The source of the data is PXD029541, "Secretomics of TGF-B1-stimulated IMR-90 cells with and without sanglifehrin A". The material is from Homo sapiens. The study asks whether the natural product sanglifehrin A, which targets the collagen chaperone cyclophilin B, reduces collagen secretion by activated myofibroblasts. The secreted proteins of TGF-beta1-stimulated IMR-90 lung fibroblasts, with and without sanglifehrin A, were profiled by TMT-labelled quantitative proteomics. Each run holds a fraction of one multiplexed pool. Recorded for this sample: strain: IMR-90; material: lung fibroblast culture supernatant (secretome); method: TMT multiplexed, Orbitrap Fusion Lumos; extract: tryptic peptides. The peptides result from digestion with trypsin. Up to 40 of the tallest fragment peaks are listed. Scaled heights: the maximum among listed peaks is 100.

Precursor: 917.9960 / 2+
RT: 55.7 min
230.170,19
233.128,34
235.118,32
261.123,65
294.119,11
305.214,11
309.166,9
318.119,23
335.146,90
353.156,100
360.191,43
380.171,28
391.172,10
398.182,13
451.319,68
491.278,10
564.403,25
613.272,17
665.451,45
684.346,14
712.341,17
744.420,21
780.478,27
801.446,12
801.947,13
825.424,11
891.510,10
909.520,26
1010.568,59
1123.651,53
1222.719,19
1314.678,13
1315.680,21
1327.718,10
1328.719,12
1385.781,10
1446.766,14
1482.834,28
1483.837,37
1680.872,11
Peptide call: SQHPYVLTEDTLK[TMTpro]
Assignment confidence: 99%
Also possible: n/a
PTMs: a TMTpro tag on K13; Elemental formula: C76[13C]7H132N18[15N]2O26; Calculated monoisotopic mass: 1833.9797 Da; Mass error: -1.2 ppm; Explained intensity: 80%; Bonds covered: 10 of 12; From protein: Collagen alpha-3(VI) chain (COL6A3, P12111); Protein's organism: Homo sapiens; Neutral mass: 1833.977 Da
Annotation: 353.16 b3 | 335.15 b3-H2O | 451.32 y1 | 261.12 internal PY | 1010.57 y6 | 1123.65 y7 | 665.45 y3 | 360.19 internal PYV | 1483.84 y10 M+1 | 233.13 internal PY-CO | 235.12 internal HP | 1482.83 y10 | 780.48 y4 | 909.52 y5 | 564.40 y2 | 1222.72 y8 | 613.27 b5 | 712.34 b6 | 684.35 a6 | 801.95 y11-H2O++ M+1 | 398.18 internal HPY | 801.45 y11-H2O++ | 825.42 b7 | 305.21 intact tag | 891.51 y5-H2O | 1385.78 y9